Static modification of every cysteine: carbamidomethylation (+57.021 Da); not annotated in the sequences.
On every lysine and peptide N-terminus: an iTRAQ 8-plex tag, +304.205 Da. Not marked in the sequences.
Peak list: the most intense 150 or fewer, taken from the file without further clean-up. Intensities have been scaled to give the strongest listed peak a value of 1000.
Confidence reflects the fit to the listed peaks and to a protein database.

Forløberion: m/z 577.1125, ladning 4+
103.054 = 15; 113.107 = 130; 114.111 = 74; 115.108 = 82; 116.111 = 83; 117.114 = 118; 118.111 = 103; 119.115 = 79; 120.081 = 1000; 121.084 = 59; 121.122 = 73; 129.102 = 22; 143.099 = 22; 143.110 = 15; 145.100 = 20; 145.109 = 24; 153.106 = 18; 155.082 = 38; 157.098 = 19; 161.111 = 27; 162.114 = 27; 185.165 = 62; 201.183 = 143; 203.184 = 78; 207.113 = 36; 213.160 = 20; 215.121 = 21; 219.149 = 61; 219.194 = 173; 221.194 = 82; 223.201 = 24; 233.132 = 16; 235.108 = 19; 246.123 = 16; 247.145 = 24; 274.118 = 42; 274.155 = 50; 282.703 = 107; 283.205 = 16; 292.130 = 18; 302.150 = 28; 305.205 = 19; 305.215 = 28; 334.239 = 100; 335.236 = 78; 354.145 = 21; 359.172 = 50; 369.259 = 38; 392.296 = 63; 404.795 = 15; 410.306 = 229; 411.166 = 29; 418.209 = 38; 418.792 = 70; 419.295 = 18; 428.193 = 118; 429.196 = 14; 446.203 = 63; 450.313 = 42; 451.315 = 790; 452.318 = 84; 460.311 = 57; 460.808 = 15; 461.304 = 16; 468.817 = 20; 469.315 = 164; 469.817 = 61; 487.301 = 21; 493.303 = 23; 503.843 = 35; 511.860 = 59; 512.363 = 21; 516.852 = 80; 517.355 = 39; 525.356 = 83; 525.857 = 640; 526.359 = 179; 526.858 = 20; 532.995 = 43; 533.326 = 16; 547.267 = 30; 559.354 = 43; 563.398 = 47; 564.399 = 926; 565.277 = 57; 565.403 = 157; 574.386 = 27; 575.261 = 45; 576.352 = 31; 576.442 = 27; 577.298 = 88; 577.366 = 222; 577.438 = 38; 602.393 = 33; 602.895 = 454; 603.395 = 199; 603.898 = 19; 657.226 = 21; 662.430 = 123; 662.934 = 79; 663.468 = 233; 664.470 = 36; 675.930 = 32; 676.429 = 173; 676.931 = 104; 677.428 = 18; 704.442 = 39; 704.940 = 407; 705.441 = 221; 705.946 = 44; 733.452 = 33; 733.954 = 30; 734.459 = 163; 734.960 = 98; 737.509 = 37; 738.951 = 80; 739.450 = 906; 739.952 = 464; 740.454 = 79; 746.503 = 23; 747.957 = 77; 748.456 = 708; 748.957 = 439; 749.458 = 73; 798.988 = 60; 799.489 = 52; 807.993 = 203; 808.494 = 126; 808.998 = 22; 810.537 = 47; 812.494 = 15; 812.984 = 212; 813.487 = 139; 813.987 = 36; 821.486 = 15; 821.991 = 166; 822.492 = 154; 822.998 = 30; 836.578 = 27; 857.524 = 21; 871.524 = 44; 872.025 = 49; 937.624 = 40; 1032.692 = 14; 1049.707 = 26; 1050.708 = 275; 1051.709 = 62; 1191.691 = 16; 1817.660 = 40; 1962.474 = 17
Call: KVTLPGFGSFVLK
Estimated probability: 99%
Other candidates: nothing close
Formula: C89[13C]21H181N24[15N]3O25
Monoisotopic mass: 2304.4338 Da
Intensity explained: 68%
Bond coverage: 12 of 12
Observed mass: 2304.421 Da
Stretches of unproven order: none
Labelled peaks:
113.107  tag reporter
114.111  tag reporter
115.108  tag reporter
116.111  tag reporter
117.114  tag reporter
118.111  tag reporter
119.115  tag reporter
121.122  tag reporter
155.082  int. PG
185.165  int. VL-CO
207.113  int. SF-CO
213.160  int. VL
219.149  int. FV-CO
235.108  int. SF
247.145  int. FV
274.118  int. FGS-H2O
282.703  y2 2+
283.205  y2 2+ M+1
292.130  int. FGS
302.150  int. PGF
305.215  cleaved tag
359.172  int. PGFG
369.259  b1 2+
418.792  b2 2+
419.295  b2 2+ M+1
446.203  int. PGFGS
451.315  y1
452.318  y1 M+1
460.311  b3-H2O 2+
460.808  b3-H2O 2+ M+1
461.304  b3-H2O 2+ M+2
469.315  b3 2+
469.817  b3 2+ M+1
516.852  b4-H2O 2+
517.355  b4-H2O 2+ M+1
525.857  b4 2+
526.359  b4 2+ M+1
526.858  b4 2+ M+2
564.399  y2
565.403  y2 M+1
574.386  b5 2+
602.895  b6 2+
603.395  b6 2+ M+1
603.898  b6 2+ M+2
663.468  y3
664.470  y3 M+1
676.429  b7 2+
676.931  b7 2+ M+1
677.428  b7 2+ M+2
704.940  b8 2+
705.441  b8 2+ M+1
705.946  b8 2+ M+2
737.509  b1
739.450  b9-H2O 2+
739.952  b9-H2O 2+ M+1
740.454  b9-H2O 2+ M+2
748.456  b9 2+
748.957  b9 2+ M+1
749.458  b9 2+ M+2
810.537  y4
812.984  b10-H2O 2+
813.487  b10-H2O 2+ M+1
813.987  b10-H2O 2+ M+2
821.991  b10 2+
822.492  b10 2+ M+1
822.998  b10 2+ M+2
836.578  b2
871.524  b11 2+
872.025  b11 2+ M+1
937.624  b3
1032.692  b4-H2O
1050.708  b4
1051.709  b4 M+1

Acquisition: The sample under study is from Phaeodactylum tricornutum. MS/MS acquired on LTQ Orbitrap Velos.